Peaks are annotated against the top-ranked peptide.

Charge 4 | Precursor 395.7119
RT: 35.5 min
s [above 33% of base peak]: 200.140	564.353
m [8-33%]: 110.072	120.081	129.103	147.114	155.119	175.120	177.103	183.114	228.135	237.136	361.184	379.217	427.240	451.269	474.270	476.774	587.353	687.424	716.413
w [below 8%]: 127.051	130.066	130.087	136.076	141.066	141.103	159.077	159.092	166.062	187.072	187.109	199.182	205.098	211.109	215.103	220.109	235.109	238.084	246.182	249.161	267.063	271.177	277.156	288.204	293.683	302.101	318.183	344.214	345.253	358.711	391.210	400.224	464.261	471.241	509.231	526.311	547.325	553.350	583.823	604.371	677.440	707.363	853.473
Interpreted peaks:
Imm-H 110.072
y1-H2O 129.103
y1-NH3 130.087
Imm-Y 136.076
y1 147.114
a2 200.140
b2-NH3 211.109
b2 228.135
y2 246.182
int. GED 302.101
y8+++ 318.183
y3 345.253
y6++ 358.711
parent-H2O++++ 391.210
y7++ 427.240
int. VHYA 471.241
y8++ 476.774
int. HYAH 509.231
y9++ 526.311
y5 553.350
y10++ 583.823
y6 716.413
y7 853.473
ID: LNGEDVVHYAHVVK
Confidence: 0.99
Formula: C71H110N20O21
Error: +1.9 ppm
Intensity explained: 35%
Bonds covered: 10 of 13
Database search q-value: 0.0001
Observed mass: 1578.818 Da

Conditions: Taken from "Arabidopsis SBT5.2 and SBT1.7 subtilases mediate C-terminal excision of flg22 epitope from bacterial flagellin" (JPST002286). The sample: organism: Arabidopsis thaliana; strain: Columbia; material: submerged culture medium; genotype: wild type; medium: B5 liquid medium with 1% sucrose; extract: Lys-C/trypsin digest. Digestion was done with trypsin. Instrument used: Q Exactive. Fragmentation used: HCD.